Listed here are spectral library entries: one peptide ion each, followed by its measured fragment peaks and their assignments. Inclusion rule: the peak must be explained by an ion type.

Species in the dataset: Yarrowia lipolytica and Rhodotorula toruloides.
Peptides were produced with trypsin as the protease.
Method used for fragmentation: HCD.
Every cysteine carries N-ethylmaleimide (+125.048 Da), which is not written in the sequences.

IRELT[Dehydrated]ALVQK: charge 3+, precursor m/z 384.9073
BEGIN PEAKS
129.101: 46 "y1-H2O+"
130.085: 22 "y1-NH3+"
147.112: 25 "y1+"
157.133: 4 "AL-CO internal"
185.127: 4 "AL internal"
185.164: 9 "LV-CO internal"
187.623: 6 "y3++"
213.159: 6 "LV internal"
228.133: 24 "VQ internal"
244.165: 5 "y4++"
253.165: 23 "b2-NH3+"
257.160: 29 "y2-H2O+"
258.144: 49 "y2-NH3+"
268.165: 3 "LT[Dehydrated]A internal"
270.191: 11 "b2+"
275.171: 31 "y2+"
325.186: 4 "b6-NH3++"
333.699: 27 "b6++"
341.219: 4 "LVQ internal"
371.239: 16 "a3+"
374.239: 62 "y3+"
382.210: 3 "b3-NH3+"
390.240: 5 "b7++"
399.234: 26 "b3+"
482.271: 4 "RELT[Dehydrated] internal"
484.323: 9 "a4+"
487.323: 37 "y4+"
512.318: 19 "b4+"
520.315: 7 "y9++"
558.358: 10 "y5+"
595.355: 21 "b5+"
638.396: 27 "a6+"
641.395: 3 "y6+"
649.369: 3 "b6-NH3+"
666.392: 100 "b6+"
751.480: 27 "a7+"
779.475: 77 "b7+"
850.547: 14 "a8+"
878.544: 13 "b8+"
END PEAKS
Match confidence: strong, 90%